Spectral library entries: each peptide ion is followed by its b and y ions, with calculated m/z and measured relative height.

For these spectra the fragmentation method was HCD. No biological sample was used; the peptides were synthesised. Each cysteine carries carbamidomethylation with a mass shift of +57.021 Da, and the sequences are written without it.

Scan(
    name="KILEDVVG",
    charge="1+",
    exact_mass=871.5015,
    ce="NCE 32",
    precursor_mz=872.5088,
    ions=[
    (175.108, 4.0, "y2"),
    (242.186, 10.0, "b2"),
    (355.270, 26.0, "b3"),
    (484.313, 30.0, "b4"),
    (599.340, 69.0, "b5"),
    (631.330, 3.0, "y6"),
    (698.408, 100.0, "b6"),
    (797.477, 62.0, "b7")
]
)

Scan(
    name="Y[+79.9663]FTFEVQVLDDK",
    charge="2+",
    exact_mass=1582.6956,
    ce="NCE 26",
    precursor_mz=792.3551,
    ions=[
    (147.113, 33.0, "y1"),
    (262.140, 27.0, "y2"),
    (377.167, 34.0, "y3"),
    (391.105, 49.0, "b2"),
    (490.251, 40.0, "y4"),
    (492.153, 72.0, "b3"),
    (589.319, 35.0, "y5"),
    (717.378, 43.0, "y6"),
    (816.446, 63.0, "y7"),
    (867.332, 13.0, "b6"),
    (945.489, 72.0, "y8"),
    (995.391, 11.0, "b7"),
    (1092.557, 84.0, "y9"),
    (1193.605, 100.0, "y10")
]
)

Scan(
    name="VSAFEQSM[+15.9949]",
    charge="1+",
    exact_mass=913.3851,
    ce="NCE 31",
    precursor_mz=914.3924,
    ions=[
    (166.053, 71.0, "y1"),
    (253.085, 100.0, "y2"),
    (258.145, 23.0, "b3"),
    (381.144, 54.0, "y3"),
    (510.186, 13.0, "y4"),
    (534.256, 25.0, "b5"),
    (657.255, 13.0, "y5"),
    (662.314, 20.0, "b6"),
    (749.346, 11.0, "b7")
]
)

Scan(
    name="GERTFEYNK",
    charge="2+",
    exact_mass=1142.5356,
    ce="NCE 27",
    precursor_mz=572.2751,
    ions=[
    (147.113, 40.0, "y1"),
    (187.071, 4.0, "b2"),
    (261.156, 39.0, "y2"),
    (343.172, 9.0, "b3"),
    (360.669, 3.0, "b6^2+"),
    (424.219, 33.0, "y3"),
    (442.201, 5.0, "b7^2+"),
    (444.220, 4.0, "b4"),
    (479.243, 18.0, "y7^2+"),
    (499.222, 4.0, "b8^2+"),
    (543.764, 1.0, "y8^2+"),
    (553.262, 6.0, "y4"),
    (591.289, 15.0, "b5"),
    (700.330, 4.0, "y5"),
    (720.331, 100.0, "b6"),
    (801.378, 6.0, "y6"),
    (883.394, 77.0, "b7"),
    (997.437, 63.0, "b8")
]
)

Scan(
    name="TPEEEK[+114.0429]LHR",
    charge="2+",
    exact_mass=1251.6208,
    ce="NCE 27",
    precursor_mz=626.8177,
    ions=[
    (175.119, 30.0, "y1"),
    (199.108, 12.0, "b2"),
    (312.178, 20.0, "y2"),
    (328.150, 11.0, "b3"),
    (425.262, 11.0, "y3"),
    (457.193, 8.0, "b4"),
    (527.767, 20.0, "y7^2+"),
    (576.294, 100.0, "y8^2+"),
    (586.235, 8.0, "b5"),
    (667.400, 14.0, "y4"),
    (796.442, 27.0, "y5"),
    (925.485, 25.0, "y6"),
    (1054.528, 28.0, "y7"),
    (1078.516, 16.0, "b8")
]
)

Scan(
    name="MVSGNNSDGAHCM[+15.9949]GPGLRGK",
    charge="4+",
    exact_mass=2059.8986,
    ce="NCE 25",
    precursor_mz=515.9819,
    ions=[
    (147.113, 1.1, "y1"),
    (231.116, 29.8, "b2"),
    (314.200, 1.1, "y6^2+"),
    (318.148, 3.2, "b3"),
    (419.538, 6.4, "y12^3+"),
    (486.891, 2.1, "y14^3+"),
    (489.213, 1.1, "b5"),
    (496.244, 3.2, "y9^2+"),
    (524.905, 2.1, "y15^3+"),
    (562.919, 9.6, "y16^3+"),
    (564.774, 5.3, "y10^2+"),
    (581.927, 10.6, "y17^3+"),
    (600.292, 2.1, "y11^2+"),
    (610.937, 100.0, "y18^3+"),
    (627.394, 2.1, "y6"),
    (628.803, 14.9, "y12^2+"),
    (643.960, 14.9, "y19^3+"),
    (686.316, 21.3, "y13^2+"),
    (729.832, 23.4, "y14^2+"),
    (786.854, 12.8, "y15^2+"),
    (843.875, 5.3, "y16^2+"),
    (872.386, 5.3, "y17^2+"),
    (915.902, 3.2, "y18^2+")
]
)

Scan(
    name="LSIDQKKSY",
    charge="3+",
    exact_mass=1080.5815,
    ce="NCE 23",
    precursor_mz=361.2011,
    ions=[
    (182.081, 2.0, "y1"),
    (201.123, 8.0, "b2"),
    (269.113, 2.0, "y2"),
    (327.184, 6.0, "y5^2+"),
    (384.698, 6.0, "y6^2+"),
    (397.208, 1.0, "y3"),
    (429.234, 2.0, "b4"),
    (441.240, 20.0, "y7^2+"),
    (484.756, 100.0, "y8^2+"),
    (525.303, 2.0, "y4"),
    (653.362, 2.0, "y5"),
    (768.389, 10.0, "y6")
]
)

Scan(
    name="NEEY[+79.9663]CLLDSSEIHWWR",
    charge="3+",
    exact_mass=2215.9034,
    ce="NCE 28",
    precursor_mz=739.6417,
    ions=[
    (175.119, 25.0, "y1"),
    (244.093, 59.0, "b2"),
    (342.672, 22.0, "y4^2+"),
    (361.198, 26.0, "y2"),
    (373.135, 15.0, "b3"),
    (399.214, 18.0, "y5^2+"),
    (507.251, 9.0, "y7^2+"),
    (547.278, 55.0, "y3"),
    (550.767, 42.0, "y8^2+"),
    (608.281, 100.0, "y9^2+"),
    (616.165, 8.0, "b4"),
    (664.823, 92.0, "y10^2+"),
    (684.336, 74.0, "y4"),
    (721.365, 51.0, "y11^2+"),
    (797.421, 25.0, "y5"),
    (801.380, 56.0, "y12^2+"),
    (889.280, 8.0, "b6"),
    (922.895, 72.0, "y13^2+"),
    (926.463, 20.0, "y6"),
    (987.416, 51.0, "y14^2+"),
    (1013.495, 18.0, "y7"),
    (1100.527, 36.0, "y8"),
    (1215.554, 58.0, "y9"),
    (1328.638, 31.0, "y10")
]
)

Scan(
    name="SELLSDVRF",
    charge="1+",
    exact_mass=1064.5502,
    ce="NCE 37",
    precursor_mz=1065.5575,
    ions=[
    (217.082, 56.0, "b2"),
    (322.187, 9.0, "y2"),
    (330.166, 54.0, "b3"),
    (421.256, 100.0, "y3"),
    (443.250, 10.0, "b4"),
    (536.283, 4.0, "y4"),
    (645.309, 4.0, "b6"),
    (736.399, 2.0, "y6"),
    (849.483, 10.0, "y7"),
    (900.479, 6.0, "b8")
]
)